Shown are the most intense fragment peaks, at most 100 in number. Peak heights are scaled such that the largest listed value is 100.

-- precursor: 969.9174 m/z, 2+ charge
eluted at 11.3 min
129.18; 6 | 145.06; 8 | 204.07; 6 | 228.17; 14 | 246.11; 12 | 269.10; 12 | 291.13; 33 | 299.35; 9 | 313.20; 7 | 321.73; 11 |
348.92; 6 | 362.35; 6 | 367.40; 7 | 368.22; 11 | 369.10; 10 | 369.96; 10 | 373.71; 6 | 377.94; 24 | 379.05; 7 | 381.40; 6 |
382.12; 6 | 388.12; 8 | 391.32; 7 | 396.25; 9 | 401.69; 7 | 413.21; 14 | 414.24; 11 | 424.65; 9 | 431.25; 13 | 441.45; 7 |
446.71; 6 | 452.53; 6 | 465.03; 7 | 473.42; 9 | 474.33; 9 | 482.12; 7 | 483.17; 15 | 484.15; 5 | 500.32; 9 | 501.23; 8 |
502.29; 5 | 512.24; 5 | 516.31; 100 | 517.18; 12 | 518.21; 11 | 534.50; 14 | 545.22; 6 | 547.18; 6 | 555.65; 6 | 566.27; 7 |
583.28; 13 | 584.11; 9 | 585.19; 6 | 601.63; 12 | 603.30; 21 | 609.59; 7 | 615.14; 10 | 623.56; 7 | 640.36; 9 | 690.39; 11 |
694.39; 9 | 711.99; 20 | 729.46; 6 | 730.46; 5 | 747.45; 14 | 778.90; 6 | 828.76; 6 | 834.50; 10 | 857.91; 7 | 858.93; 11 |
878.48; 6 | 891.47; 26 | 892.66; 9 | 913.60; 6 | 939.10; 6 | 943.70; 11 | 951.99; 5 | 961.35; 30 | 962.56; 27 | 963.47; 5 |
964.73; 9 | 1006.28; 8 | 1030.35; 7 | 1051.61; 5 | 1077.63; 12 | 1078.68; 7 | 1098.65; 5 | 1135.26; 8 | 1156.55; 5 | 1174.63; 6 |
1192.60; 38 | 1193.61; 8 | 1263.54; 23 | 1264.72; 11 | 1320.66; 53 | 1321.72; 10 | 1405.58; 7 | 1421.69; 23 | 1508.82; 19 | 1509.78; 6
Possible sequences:
1. SGTANSTGAN[Deamidated]DAGSGSSPGASGK, probability 0.95
Modifications: deamidation on N10 | Matched intensity: 50% | Precursor neutral mass: 1937.820 Da
Annotation: y1-H2O (129.18); b2 (145.06); y2 (204.07); b3-H2O (228.17); b3 (246.11); y3 (291.13); b4-H2O (299.35); y4 (362.35); b5-H2O (413.21); b5 (431.25); b6-H2O (500.32); y6 (516.31); y6+i (517.18); y7 (603.30); y8 (690.39); y9 or b9 (747.45); y10 (834.50); y11 (891.47); y11+i (892.66); y12 (962.56); y12+i (963.47); y13 (1077.63); y13+i (1078.68); y14 (1192.60); y14+i (1193.61); y15 (1263.54); y15+i (1264.72); y16 (1320.66); y16+i (1321.72); b17-H2O (1405.58); y17 (1421.69); y18 (1508.82); y18+i (1509.78)

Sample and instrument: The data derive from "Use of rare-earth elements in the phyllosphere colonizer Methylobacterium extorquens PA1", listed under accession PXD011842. The sample material stems from Methylorubrum extorquens PA1. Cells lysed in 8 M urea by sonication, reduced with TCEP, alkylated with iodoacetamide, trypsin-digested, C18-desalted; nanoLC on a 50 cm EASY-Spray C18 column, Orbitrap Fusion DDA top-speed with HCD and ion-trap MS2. The sample: strain: PA1; material: bacterial cells; setting: in planta (Arabidopsis thaliana phyllosphere). enzyme=trypsin. MS instrument: Orbitrap Fusion | fragmentation: HCD. Fragment m/z values are accurate only to about 0.5.